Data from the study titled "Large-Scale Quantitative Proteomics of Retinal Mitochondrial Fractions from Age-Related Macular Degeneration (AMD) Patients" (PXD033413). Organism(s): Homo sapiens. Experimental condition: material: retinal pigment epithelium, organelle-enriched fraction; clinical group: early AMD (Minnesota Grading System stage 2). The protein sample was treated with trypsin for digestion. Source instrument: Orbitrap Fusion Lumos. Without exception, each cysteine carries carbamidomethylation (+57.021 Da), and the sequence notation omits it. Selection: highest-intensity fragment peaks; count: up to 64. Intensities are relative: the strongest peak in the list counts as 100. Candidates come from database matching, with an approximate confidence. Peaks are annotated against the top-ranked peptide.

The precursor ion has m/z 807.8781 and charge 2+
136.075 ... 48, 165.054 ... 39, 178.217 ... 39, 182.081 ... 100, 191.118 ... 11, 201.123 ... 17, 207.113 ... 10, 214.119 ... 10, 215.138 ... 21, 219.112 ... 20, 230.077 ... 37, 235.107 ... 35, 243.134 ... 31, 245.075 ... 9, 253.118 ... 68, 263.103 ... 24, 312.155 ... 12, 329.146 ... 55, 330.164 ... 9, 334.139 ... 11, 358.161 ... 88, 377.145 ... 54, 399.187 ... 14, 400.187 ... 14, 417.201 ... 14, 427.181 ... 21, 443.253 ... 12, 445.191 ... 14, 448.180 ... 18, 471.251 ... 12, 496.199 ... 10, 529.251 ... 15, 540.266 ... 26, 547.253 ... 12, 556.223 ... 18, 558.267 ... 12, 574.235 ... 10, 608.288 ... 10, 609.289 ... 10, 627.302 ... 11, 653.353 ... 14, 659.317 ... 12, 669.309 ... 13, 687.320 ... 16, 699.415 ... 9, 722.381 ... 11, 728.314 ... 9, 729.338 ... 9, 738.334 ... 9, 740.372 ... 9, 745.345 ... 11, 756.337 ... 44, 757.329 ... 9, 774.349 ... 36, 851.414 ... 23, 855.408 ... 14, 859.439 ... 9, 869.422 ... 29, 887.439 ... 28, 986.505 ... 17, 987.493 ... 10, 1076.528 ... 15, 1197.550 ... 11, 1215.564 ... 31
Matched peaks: 182.081 y1; 253.118 y2; 400.187 y3; 728.314 y6; 243.134 b2; 358.161 b3; 471.251 b4; 558.267 b5; 687.320 b6; 774.349 b7; 887.439 b8; 986.505 b9; 1215.564 b11; 235.107 y2-H2O; 540.266 b5-H2O; 669.309 b6-H2O; 756.337 b7-H2O; 869.422 b8-H2O; 1197.550 b11-H2O; 215.138 a2; 330.164 a3; 859.439 a8; 191.118 int FA-CO; 201.123 int LS; 214.119 int VN; 219.112 int FA; 230.077 int ND; 245.075 int ED; 263.103 int DF; 329.146 int VND; 334.139 int DFA; 377.145 int NDF; 445.191 int EDLS; 448.180 int NDFA; 136.075 imm(Y)
Potential peptides:
1) LEDLSESIVNDFAY	secure, 99%
Modifications: none
Matched intensity: 71%
Cleavages seen: 11 of 13
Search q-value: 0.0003
Neutral mass: 1613.742 Da
Peptide ends: one end was not made by the enzyme
Residues the ladder does not order: L1-E2, N10-D11